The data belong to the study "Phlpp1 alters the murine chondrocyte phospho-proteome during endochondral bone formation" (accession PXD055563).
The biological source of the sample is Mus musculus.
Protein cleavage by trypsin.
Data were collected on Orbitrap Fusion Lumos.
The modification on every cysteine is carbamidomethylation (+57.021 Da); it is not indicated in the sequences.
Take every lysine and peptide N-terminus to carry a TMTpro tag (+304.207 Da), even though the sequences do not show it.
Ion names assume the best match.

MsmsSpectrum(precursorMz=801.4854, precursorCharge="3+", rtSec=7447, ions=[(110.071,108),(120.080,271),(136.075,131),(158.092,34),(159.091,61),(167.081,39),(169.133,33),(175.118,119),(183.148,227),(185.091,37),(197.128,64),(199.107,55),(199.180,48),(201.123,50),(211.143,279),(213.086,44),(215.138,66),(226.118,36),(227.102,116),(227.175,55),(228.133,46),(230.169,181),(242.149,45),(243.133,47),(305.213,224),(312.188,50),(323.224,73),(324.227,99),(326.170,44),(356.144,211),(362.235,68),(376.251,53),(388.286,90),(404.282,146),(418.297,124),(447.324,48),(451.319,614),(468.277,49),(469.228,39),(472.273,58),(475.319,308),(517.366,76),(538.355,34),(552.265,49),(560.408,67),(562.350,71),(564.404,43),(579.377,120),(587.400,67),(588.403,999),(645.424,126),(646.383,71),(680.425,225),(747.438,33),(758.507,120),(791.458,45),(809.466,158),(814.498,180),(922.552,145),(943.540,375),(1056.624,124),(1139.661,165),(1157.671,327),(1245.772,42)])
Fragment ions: 588.403 (b3), 451.319 (y1), 943.540 (b6), 1157.671 (b8), 475.319 (b2), 211.143 (internal-LP), 183.148 (internal-LP-CO), 680.425 (y3), 305.213 (cleaved tag), 356.144 (internal-PEE), 814.498 (b5), 1139.661 (b8-H2O), 809.466 (y4), 922.552 (y5), 1056.624 (b7), 579.377 (y2), 227.102 (internal-PE), 324.227 (internal-LLP), 562.350 (y2-NH3), 362.235 (b1), 560.408 (a3), 215.138 (internal-LT), 197.128 (internal-LT-H2O), 227.175 (internal-LL), 199.107 (internal-TP), 199.180 (internal-LL-CO), 447.324 (a2), 243.133 (internal-EL), 791.458 (y4-H2O), 1245.772 (y8), 469.228 (internal-LPEE)
Potential peptides:
- GLLPEELTPLILETQK (confidence 99%)
PTMs: only the fixed ones | Cleavages seen: 12 of 15 | Measured neutral mass: 2401.434 Da